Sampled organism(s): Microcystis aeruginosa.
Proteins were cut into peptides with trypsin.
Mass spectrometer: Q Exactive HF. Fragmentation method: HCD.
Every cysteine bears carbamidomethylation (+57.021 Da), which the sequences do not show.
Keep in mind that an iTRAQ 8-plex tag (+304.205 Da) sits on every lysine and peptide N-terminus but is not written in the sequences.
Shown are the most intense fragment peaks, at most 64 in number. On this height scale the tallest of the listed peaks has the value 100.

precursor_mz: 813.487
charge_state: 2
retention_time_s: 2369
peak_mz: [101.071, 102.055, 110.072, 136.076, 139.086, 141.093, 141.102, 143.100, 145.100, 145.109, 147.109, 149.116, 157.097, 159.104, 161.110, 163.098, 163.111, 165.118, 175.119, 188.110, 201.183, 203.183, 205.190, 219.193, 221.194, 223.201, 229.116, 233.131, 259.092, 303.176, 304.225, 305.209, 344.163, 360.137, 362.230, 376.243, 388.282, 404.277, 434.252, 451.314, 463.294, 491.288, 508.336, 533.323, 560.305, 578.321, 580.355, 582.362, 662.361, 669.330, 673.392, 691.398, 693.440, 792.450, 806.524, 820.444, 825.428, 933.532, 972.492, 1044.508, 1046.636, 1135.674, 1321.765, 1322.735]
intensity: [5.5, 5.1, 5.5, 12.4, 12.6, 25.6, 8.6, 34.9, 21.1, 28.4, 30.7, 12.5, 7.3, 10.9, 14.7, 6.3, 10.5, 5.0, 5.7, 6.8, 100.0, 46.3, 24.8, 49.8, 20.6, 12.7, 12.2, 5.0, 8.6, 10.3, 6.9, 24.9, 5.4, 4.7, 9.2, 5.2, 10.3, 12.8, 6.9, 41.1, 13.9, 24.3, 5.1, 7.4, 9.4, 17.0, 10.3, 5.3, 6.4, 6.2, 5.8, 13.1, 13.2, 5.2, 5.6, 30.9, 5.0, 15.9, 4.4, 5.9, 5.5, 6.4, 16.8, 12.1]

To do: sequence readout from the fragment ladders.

The precursor is at m/z 813.487, its charge is 2+, and its neutral mass is 1624.959 Da.

y ladder, read from the C-terminal end, beginning with water plus a proton (19.018):
y1 451.314: +432.296 = K(+304.21)
y2 580.355: +129.041 = E
y3 693.440: +113.085 = L/I
y4 806.524: +113.084 = L/I
y(n) 1135.674: +329.150 = a gap of unknown composition
Last y ion to MH+: 490.29 = W with the terminal +304.21

b ladder (N-terminus first), start = proton (1.007):
b1 491.288: +490.281 = W with the terminal +304.21
b2 578.321: +87.033 = S
b3 691.398: +113.077 = L/I
b4 820.444: +129.046 = E
b5 933.532: +113.088 = L/I
Whole peptide (MH+, less water) minus the last b ion: 674.42 = a gap of unknown composition

Answer: the peptide is WSLEILEK, with calculated mass 1624.965 Da. The ladders do not distinguish L from I.

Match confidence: confident
Peak assignments: Imm-E at 102.055, cleaved tag at 305.209, y1 at 451.314, a1 at 463.294, b1 at 491.288, b2-H2O at 560.305, b2 at 578.321, y2 at 580.355, b3-H2O at 673.392, b3 at 691.398, y3 at 693.440, a4 at 792.450, y4 at 806.524, b4 at 820.444, b5 at 933.532, y7 at 1135.674